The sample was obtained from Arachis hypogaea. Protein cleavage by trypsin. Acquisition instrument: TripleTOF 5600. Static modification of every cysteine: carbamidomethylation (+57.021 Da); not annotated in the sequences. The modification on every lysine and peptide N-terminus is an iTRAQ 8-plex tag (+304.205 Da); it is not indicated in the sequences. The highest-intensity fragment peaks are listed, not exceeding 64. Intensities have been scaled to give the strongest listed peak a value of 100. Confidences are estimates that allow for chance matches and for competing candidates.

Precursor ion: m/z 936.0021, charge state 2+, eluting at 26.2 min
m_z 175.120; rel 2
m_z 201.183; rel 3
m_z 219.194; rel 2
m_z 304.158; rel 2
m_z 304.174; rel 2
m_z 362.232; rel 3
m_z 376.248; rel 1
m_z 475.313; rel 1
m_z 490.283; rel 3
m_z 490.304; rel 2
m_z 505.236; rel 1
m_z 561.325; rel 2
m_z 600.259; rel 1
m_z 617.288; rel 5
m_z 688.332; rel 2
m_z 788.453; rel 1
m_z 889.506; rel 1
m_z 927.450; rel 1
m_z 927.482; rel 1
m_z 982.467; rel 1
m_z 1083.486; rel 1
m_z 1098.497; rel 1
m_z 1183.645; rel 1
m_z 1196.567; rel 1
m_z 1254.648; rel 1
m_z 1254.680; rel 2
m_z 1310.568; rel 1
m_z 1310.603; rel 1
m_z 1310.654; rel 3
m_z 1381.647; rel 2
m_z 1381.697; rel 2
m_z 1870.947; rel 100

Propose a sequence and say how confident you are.
  GQAGGLTFFAPSEER (99%)

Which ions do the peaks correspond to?
617.29 [y5], 490.28 [b2], 362.23 [b1], 1310.65 [y12], 561.33 [b3], 175.12 [y1], 1381.70 [y13], 688.33 [y6], 304.16 [y2], 1254.68 [b10], 788.45 [b6], 600.26 [y5-NH3], 1183.65 [b9], 982.47 [y8], 889.51 [b7], 927.48 [precursor-NH3++]

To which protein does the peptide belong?
Uncharacterized protein (Ahy_B06g079784, A0A444YG83), residues 1877 to 1891; number of other genes with the same peptide: 1.

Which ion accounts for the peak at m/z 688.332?
m/z 688.332: y6, the last 6 residues (APSEER), charge 1+.

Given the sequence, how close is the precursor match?
Against the calculated m/z of 935.9837, the error is +19.7 ppm.

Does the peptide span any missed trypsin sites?
Missed cleavages: none.